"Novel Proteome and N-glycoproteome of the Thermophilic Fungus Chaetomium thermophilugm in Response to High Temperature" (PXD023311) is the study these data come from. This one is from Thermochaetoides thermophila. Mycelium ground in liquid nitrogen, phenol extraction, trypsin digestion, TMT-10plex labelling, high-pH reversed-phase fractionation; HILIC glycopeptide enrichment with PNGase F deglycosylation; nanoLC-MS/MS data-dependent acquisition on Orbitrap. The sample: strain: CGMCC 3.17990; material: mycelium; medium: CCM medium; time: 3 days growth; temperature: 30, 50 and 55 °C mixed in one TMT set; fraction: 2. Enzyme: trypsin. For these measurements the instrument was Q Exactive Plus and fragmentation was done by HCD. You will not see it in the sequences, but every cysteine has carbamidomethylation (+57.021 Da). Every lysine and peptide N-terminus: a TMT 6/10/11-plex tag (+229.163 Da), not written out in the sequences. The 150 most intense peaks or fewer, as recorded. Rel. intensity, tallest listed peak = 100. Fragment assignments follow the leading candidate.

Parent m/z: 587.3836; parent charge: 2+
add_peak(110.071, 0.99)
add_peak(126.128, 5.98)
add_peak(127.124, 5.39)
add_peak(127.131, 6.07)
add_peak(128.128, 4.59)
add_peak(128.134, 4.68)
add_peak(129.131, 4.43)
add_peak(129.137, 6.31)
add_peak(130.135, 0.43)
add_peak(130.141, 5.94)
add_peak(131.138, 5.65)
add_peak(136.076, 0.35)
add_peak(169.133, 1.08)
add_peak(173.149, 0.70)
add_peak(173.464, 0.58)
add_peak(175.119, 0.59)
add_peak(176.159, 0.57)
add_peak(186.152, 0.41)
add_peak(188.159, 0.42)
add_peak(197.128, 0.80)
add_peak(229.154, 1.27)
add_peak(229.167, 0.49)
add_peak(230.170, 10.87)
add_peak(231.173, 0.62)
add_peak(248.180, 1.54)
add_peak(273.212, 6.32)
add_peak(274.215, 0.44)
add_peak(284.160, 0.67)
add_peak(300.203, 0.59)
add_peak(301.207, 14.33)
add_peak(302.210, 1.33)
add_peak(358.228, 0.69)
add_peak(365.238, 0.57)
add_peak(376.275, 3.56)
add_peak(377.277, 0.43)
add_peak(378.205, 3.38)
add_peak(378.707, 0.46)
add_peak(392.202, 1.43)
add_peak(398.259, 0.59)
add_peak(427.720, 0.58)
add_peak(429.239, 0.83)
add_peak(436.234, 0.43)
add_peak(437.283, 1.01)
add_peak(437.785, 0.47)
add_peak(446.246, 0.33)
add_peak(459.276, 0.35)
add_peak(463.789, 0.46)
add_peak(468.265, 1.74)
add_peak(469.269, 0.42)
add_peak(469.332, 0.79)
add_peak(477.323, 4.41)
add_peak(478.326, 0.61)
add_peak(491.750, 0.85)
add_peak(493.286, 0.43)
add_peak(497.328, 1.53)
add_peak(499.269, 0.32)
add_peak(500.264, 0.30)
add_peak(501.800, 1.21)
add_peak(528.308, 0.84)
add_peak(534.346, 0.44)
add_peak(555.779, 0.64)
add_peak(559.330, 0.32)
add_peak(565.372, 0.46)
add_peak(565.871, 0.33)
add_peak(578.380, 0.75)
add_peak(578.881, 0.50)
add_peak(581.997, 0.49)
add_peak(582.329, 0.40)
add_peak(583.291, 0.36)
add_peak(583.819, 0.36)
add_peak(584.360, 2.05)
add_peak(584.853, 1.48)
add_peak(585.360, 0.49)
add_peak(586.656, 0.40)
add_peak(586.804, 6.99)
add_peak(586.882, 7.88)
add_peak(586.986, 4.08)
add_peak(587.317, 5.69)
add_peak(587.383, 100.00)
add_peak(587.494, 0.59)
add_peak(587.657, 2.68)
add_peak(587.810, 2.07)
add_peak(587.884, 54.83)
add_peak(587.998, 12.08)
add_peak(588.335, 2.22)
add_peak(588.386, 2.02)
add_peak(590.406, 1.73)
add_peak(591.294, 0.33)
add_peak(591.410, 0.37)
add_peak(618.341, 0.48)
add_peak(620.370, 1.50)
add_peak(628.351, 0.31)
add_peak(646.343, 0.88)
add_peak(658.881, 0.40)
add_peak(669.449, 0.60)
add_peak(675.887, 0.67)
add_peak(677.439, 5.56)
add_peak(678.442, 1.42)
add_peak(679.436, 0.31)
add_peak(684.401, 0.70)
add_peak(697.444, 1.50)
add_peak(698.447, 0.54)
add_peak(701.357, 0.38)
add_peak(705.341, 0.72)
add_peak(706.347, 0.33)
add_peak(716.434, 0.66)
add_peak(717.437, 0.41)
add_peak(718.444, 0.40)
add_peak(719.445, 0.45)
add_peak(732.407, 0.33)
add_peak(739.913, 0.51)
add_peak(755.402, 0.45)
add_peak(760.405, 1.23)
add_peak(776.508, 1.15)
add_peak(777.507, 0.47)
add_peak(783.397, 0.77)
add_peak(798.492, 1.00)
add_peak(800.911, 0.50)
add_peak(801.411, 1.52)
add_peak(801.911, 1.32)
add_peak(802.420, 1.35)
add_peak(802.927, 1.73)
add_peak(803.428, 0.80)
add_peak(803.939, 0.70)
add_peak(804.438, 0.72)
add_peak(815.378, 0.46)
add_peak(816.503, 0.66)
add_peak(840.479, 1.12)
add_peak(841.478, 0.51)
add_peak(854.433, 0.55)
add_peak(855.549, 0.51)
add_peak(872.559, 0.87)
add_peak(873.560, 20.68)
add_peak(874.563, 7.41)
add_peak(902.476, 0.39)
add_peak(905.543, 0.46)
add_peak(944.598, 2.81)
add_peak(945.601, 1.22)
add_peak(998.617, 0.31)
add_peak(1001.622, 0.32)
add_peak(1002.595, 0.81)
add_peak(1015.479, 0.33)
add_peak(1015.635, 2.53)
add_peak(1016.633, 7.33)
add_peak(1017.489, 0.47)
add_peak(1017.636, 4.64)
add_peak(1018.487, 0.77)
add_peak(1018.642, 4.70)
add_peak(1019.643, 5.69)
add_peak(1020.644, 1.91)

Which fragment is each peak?
376.275 = y1+, 477.323 = y2+, 590.406 = y3+, 677.439 = y4+, 776.508 = y5+, 873.560 = y6+, 437.283 = y6++, 301.207 = b1+, 398.259 = b2+, 497.328 = b3+, 584.360 = b4+, 697.444 = b5+, 798.492 = b6+, 855.549 = y6-H2O+, 679.436 = b5-H2O+, 273.212 = a1+, 469.332 = a3+, 669.449 = a5+, 578.380 = precursor-H2O++, 587.383 = precursor++, 169.133 = internal PV-CO, 197.128 = internal PV, 284.160 = internal PVS, 230.170 = whole tag, 126.128 = reporter ion, 127.124 = reporter ion, 127.131 = reporter ion, 128.128 = reporter ion, 128.134 = reporter ion, 129.131 = reporter ion, 129.137 = reporter ion, 130.135 = reporter ion, 130.141 = reporter ion, 131.138 = reporter ion, 231.173 = whole tag M+1, 274.215 = a1+ M+1, 302.210 = b1+ M+1, 377.277 = y1+ M+1, 437.785 = y6++ M+1, 478.326 = y2+ M+1, 578.881 = precursor-H2O++ M+1, 585.360 = b4+ M+1, 591.410 = y3+ M+1, 678.442 = y4+ M+1, 698.447 = b5+ M+1, 777.507 = y5+ M+1, 874.563 = y6+ M+1

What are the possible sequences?
APVSITK - very high

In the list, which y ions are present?
y1, y2, y3, y4, y5 and y6.

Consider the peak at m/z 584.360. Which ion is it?
m/z 584.360 = b4+; the first 4 residues (APVS), charge 1+.